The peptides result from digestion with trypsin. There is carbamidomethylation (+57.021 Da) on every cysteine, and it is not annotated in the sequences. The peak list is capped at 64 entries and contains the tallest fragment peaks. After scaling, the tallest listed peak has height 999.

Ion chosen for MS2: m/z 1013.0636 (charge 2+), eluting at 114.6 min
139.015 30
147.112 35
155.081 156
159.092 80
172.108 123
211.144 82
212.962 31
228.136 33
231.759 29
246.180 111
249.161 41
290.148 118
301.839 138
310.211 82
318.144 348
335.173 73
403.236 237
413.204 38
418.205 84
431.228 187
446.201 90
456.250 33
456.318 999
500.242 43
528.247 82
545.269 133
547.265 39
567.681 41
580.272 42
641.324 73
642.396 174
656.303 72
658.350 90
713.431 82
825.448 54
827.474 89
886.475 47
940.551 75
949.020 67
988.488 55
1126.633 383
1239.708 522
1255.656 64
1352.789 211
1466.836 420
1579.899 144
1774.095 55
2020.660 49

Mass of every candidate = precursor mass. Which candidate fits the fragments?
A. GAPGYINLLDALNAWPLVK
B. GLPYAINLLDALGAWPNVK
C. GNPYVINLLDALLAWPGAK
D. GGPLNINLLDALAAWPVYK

A: GAPGYINLLDALNAWPLVK. Looking at matched b and y ions, we get 14 for A, 3 for B, 1 for C and 1 for D.

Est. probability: 0.99
What each peak is: y4 at 456.318, y11 at 1239.708, y13 at 1466.836, y10 at 1126.633, internal PGY at 318.144, y12 at 1352.789, internal PGYI at 431.228, y5 at 642.396, internal PG at 155.081, y14 at 1579.899, internal PGYIN at 545.269, y2 at 246.180, internal PGYINL at 658.350, b5 at 446.201, y7 at 827.474, a5 at 418.205, y6 at 713.431, internal PL at 211.144, internal PLV at 310.211, W immonium at 159.092, y8 at 940.551, b7-NH3 at 656.303, y17^2 at 949.020, y1 at 147.112